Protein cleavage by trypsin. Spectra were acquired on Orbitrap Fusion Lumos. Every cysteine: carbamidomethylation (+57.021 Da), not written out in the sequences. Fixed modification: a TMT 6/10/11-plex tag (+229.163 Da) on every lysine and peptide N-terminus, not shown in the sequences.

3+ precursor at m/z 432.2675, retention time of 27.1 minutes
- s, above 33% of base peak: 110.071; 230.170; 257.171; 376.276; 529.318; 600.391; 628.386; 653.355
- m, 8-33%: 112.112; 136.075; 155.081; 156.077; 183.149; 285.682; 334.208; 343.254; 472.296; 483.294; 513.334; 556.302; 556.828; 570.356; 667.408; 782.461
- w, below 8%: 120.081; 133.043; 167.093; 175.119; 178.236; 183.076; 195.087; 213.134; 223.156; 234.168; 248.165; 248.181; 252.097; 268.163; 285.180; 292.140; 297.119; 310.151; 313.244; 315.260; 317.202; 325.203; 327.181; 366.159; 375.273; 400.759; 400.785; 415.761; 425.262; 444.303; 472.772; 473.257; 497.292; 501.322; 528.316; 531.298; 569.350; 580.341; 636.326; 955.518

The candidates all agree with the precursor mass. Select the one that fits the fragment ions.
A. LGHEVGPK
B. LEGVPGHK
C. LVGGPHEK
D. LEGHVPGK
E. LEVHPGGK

B - LEGVPGHK. Matched b and y ions stand at 2 for A, 12 for B, 2 for C, 4 for D and 3 for E.

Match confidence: 99%
Interpreted peaks: [(376.276, "y1"), (513.334, "y2"), (257.171, "y2++"), (570.356, "y3"), (285.682, "y3++"), (667.408, "y4"), (334.208, "y4++"), (343.254, "b1"), (472.296, "b2"), (529.318, "b3"), (628.386, "b4"), (782.461, "b6"), (315.260, "a1"), (444.303, "a2"), (501.322, "a3"), (600.391, "a4"), (155.081, "int PG"), (167.093, "int GH-CO"), (195.087, "int GH"), (292.140, "int PGH"), (110.071, "imm. H"), (230.170, "cleaved tag")]